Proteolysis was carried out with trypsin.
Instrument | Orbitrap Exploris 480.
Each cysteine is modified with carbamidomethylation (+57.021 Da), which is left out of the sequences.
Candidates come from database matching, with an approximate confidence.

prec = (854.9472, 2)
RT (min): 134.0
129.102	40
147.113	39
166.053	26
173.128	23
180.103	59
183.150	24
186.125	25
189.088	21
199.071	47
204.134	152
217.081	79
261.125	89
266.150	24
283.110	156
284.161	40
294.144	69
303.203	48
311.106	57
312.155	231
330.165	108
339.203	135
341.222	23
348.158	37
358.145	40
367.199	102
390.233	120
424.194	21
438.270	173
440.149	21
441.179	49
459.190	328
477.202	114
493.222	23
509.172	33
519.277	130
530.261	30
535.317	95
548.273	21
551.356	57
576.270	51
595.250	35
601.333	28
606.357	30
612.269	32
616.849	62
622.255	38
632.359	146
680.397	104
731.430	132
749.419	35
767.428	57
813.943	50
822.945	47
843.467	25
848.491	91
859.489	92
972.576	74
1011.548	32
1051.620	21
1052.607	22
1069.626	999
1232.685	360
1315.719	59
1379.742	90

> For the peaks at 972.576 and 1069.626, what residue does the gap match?
The step is 97.050; proline (P) has residue mass 97.053 and matches it.

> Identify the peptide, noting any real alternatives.
ESIM[Oxidation]YPLQVIESVGK, probability 99%

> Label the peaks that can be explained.
  129.102 y1-H2O
  147.113 y1
  186.125 y2-H2O
  189.088 a2
  199.071 b2-H2O
  204.134 y2
  217.081 b2
  261.125 int IM[Oxidation]
  283.110 int M[Oxidation]Y-CO
  303.203 y3
  311.106 int M[Oxidation]Y
  312.155 b3-H2O
  330.165 b3
  339.203 int PLQ
  348.158 int SIM[Oxidation]
  390.233 y4
  424.194 int IM[Oxidation]Y
  438.270 int PLQV
  459.190 b4-H2O
  477.202 b4
  519.277 y5
  535.317 y10++
  551.356 int PLQVI
  576.270 b5-CH4SO
  616.849 y11++
  622.255 b5-H2O
  632.359 y6
  680.397 int PLQVIE
  731.430 y7
  822.945 p-CH4SO++
  859.489 y8
  972.576 y9
  1051.620 y10-H2O
  1052.607 y10-NH3
  1069.626 y10
  1232.685 y11
  1315.719 y12-CH4SO

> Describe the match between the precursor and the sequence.
The computed m/z is 854.9449; the error is therefore +2.6 ppm.

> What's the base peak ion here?
m/z 1069.626 is assigned as y10, that is, the last 10 residues (PLQVIESVGK), charge 1+.